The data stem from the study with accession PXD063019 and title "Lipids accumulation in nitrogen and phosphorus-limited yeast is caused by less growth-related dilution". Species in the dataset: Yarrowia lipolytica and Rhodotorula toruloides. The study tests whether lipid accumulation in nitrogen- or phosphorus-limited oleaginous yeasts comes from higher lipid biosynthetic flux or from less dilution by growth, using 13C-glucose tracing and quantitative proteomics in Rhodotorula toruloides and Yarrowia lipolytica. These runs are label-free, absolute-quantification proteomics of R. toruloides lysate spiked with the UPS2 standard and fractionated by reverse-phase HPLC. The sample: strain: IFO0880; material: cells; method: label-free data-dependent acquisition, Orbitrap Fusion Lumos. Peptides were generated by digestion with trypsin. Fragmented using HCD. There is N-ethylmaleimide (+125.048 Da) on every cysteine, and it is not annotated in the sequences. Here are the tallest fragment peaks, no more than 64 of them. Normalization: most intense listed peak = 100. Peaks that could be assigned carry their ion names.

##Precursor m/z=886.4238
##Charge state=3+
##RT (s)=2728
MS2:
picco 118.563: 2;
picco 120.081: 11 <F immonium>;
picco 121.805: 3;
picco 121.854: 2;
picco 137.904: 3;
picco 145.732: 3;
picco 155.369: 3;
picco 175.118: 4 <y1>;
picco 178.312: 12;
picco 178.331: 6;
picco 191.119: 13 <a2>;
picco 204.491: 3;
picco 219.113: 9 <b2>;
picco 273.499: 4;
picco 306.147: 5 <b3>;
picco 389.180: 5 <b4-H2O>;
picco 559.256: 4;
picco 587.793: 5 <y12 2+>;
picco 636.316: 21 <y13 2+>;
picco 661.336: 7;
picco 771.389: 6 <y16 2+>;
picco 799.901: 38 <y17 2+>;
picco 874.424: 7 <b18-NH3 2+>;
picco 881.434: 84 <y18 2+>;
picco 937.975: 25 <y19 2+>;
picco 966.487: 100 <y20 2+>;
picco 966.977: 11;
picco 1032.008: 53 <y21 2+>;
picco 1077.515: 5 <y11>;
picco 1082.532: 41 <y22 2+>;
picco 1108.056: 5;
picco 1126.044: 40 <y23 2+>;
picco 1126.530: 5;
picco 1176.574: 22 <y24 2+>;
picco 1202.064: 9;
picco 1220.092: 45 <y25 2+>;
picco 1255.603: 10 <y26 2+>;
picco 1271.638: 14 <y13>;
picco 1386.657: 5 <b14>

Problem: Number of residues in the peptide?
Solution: 27 residues in total.

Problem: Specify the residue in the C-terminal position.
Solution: The residue is arginine (R).

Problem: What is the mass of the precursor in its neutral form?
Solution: Applying (m/z − 1.00728) × 3 yields 2656.250 Da.

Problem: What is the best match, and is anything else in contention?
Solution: FASTSTMGIYGGGRPPPSPSTSSTASR (confident)

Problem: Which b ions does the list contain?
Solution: b2, b3 and b14.

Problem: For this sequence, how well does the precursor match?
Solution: Calc. m/z 886.4257, error -2.1 ppm.

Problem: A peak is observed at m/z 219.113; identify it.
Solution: The ion b2 accounts for m/z 219.113: the first 2 residues (FA), charge 1+.

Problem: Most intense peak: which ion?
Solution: At m/z 966.487 the ion is y20 2+, which denotes the last 20 residues (GIYGGGRPPPSPSTSSTASR), charge 2+.